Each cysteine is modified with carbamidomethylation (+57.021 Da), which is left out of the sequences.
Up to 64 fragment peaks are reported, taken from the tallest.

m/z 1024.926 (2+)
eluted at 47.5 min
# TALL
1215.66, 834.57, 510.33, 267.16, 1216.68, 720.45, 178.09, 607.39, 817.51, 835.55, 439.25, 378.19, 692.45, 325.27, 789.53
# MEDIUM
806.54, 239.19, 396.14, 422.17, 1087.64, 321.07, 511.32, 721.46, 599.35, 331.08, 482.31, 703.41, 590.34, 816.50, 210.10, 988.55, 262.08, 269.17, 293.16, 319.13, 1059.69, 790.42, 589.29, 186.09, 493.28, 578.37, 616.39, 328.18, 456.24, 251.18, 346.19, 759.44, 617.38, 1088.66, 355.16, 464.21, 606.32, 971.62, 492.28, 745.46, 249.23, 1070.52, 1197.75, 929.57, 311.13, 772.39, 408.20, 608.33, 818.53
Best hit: HEENPINPGVGQCCTSSY 0.99
Modified residues: only the fixed ones
Monoisotopic mass: 2047.8364 Da
Intensity explained: 72%
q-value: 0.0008
Observed mass: 2047.837 Da
Stretches of unproven order: H1-E2, P8-G9, G11-C13, C14-S16, S17-Y18
Fragment assignments:
m/z 239.19: a2
m/z 249.23: b2-H2O
m/z 251.18: y2-H2O
m/z 267.16: b2
m/z 269.17: y2
m/z 378.19: b3-H2O
m/z 396.14: b3
m/z 439.25: y4-H2O
m/z 482.31: a4
m/z 492.28: b4-H2O
m/z 493.28: b4-NH3
m/z 510.33: b4
m/z 511.32: b4 M+1
m/z 589.29: b5-H2O
m/z 590.34: b5-NH3
m/z 599.35: y5-H2O
m/z 607.39: b5
m/z 608.33: b5 M+1
m/z 617.38: y5
m/z 692.45: a6
m/z 703.41: b6-NH3
m/z 720.45: b6
m/z 721.46: b6 M+1
m/z 806.54: a7
m/z 816.50: b7-H2O
m/z 817.51: b7-NH3
m/z 818.53: b7-NH3 M+1
m/z 834.57: b7
m/z 835.55: b7 M+1
m/z 971.62: b9-NH3
m/z 988.55: b9
m/z 1070.52: b10-NH3
m/z 1087.64: b10
m/z 1088.66: b10 M+1
m/z 1215.66: y11
m/z 1216.68: y11 M+1

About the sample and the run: Protease used: trypsin. Spectra were acquired by HCD fragmentation. The fragment scans are low resolution (about ±0.5 m/z).